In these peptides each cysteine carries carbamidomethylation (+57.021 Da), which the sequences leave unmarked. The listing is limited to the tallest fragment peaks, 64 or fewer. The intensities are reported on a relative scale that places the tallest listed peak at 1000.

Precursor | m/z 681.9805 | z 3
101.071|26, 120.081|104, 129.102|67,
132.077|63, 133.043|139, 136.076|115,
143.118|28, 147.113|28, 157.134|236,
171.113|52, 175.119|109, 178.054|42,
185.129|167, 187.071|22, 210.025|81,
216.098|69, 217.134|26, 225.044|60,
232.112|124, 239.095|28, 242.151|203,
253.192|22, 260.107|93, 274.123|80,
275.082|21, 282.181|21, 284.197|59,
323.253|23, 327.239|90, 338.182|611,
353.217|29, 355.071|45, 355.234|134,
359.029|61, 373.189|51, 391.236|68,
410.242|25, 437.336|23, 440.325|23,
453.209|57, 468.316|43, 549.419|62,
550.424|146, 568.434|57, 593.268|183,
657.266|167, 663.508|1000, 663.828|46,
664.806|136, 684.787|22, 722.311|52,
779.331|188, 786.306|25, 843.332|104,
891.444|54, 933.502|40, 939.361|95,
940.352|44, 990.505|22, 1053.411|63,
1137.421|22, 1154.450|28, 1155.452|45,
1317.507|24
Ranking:
  ALGLLCVVTNCGEGM[Oxidation]DYR (confidence 99%)
Cleavages seen: 11 of 17; From protein: Dynein axonemal heavy chain 10 (DNAH10, Q8IVF4); Residues: 1848-1865; Neutral mass: 2042.920 Da; Stretches of unproven order: A1-L2, C6-V7, V8-C11, G14-M15
Peak labels:
- y2, 338.182
- a2, 157.134
- b3, 242.151
- y7-CH4SO, 779.331
- y5-CH4SO, 593.268
- b2, 185.129
- y5, 657.266
- C(cam) immonium, 133.043
- b4, 355.234
- Y immonium, 136.076
- y1, 175.119
- y7, 843.332
- y8-CH4SO, 939.361
- a4, 327.239
- y9-CH4SO, 1053.411
- int LGL, 284.197
- y3, 453.209
- y6-CH4SO, 722.311
- int LCV, 373.189
- b5, 468.316
- y10-CH4SO, 1154.450
- y6, 786.306
- y11, 1317.507
- a5, 440.325

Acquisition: The sample derives from Homo sapiens. Digestion of the proteins employed trypsin. Fragmentation used: HCD.